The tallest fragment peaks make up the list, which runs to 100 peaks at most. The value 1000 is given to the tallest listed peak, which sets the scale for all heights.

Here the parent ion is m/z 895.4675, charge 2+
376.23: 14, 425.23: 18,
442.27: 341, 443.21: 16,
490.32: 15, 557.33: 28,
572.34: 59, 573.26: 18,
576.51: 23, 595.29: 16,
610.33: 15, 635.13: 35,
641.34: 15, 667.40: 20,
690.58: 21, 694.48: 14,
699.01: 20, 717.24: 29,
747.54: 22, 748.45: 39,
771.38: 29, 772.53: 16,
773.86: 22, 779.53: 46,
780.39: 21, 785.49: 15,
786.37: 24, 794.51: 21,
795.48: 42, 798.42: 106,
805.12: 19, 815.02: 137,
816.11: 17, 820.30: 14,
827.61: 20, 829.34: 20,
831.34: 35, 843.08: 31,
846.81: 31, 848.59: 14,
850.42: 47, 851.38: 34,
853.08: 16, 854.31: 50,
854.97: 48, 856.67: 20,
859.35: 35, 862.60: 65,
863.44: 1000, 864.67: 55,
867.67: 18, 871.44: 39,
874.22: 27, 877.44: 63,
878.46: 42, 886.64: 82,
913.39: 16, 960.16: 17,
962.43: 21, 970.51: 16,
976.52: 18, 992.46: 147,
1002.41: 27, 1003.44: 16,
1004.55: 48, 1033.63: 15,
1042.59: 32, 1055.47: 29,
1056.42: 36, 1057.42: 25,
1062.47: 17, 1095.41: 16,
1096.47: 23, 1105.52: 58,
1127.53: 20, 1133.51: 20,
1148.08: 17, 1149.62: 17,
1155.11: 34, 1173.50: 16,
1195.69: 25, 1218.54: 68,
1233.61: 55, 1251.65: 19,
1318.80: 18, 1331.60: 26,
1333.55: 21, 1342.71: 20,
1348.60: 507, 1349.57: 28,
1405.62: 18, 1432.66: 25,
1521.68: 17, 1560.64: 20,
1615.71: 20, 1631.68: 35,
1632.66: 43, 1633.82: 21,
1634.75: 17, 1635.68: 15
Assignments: 442.27 y4; 557.33 y5 +N[+0.9840]; 798.42 y7 +LQ; 1042.59 y9 +ED; 1432.66 y12 +NYI; 748.45 b4; 877.44 b5 +E; 992.46 b6 +D; 1105.52 b7 +L; 1233.61 b8 +Q; 1348.60 b9 +N[+0.9840]; 1615.71 b12 +GPI; 859.35 b5-H2O; 1331.60 b9-NH3; 886.64 precursor-H2O++; 443.21 y4 isotope; 878.46 b5 isotope; 1349.57 b9 isotope
Leading candidate: [+229.1629]-QNYIEDLQN[+0.9840]GPIR - 99%
Mods: a TMT 6/10/11-plex tag on the N-terminus and deamidation on N9
Molecular formula: C75[13C]4H125N20[15N]O26
Monoisotopic mass: 1788.9209 Da
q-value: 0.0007
Protein match: RNA/RNP complex-1-interacting phosphatase (DUSP11, O75319)
Species: Homo sapiens
Order not shown by the fragments: N2-I4, G10-I12

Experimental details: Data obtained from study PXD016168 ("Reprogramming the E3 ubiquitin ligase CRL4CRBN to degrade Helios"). Sample source (organism): Homo sapiens. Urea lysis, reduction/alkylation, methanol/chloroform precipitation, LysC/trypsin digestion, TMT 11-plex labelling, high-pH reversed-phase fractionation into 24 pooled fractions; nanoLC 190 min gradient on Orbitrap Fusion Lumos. Recorded for this sample: run type: fraction series; strain: Jurkat; material: cells; health: T-cell acute lymphoblastic leukemia cell line; time: 4 hours; tmt channels: vehicle (DMSO) x3, ALV1 1 µM, ALV2 1 µM; fraction: 4. Enzyme: trypsin. Instrument: Orbitrap Fusion Lumos; fragmentation: CID. The fragment scans are low resolution (about ±0.5 m/z).